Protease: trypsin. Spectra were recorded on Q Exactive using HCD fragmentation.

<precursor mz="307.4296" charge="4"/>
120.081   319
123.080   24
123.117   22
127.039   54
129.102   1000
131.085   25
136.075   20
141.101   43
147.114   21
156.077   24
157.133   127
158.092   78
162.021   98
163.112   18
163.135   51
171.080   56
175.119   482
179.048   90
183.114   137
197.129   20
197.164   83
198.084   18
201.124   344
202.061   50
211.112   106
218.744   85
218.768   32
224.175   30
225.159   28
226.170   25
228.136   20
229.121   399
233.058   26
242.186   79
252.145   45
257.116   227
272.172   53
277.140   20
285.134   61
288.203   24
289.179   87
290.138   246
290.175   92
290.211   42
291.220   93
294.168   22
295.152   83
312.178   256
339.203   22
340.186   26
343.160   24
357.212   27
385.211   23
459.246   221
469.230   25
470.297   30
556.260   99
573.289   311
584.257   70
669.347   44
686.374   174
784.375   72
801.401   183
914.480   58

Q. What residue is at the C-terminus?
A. Arginine (R).

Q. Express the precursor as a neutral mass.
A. By the relation M = (m/z − 1.00728) × 4, M is 1225.689 Da.

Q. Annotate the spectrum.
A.
* 175.119 = y1
* 120.081 = F immonium
* 573.289 = y4
* 312.178 = y2
* 459.246 = y3
* 801.401 = y6
* 686.374 = y5
* 157.133 = a2
* 556.260 = y4-NH3
* 295.152 = y2-NH3
* 158.092 = y1-NH3
* 784.375 = y6-NH3
* 914.480 = y7
* 669.347 = y5-NH3
* 470.297 = LKLD internal
* 357.212 = KLD internal
* 343.160 = DIN internal
* 294.168 = y2-H2O

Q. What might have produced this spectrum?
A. ALKLDINFHR (0.99)

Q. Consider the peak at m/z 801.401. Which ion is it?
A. Peak at m/z 801.401, assigned y6: the last 6 residues (DINFHR), charge 1+.

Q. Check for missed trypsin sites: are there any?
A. Missed cleavage count: 1; located after K3.

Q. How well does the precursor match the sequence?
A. Calculated m/z 307.4306 implies an error of -3.1 ppm.

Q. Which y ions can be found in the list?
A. y1, y2, y3, y4, y5, y6 and y7.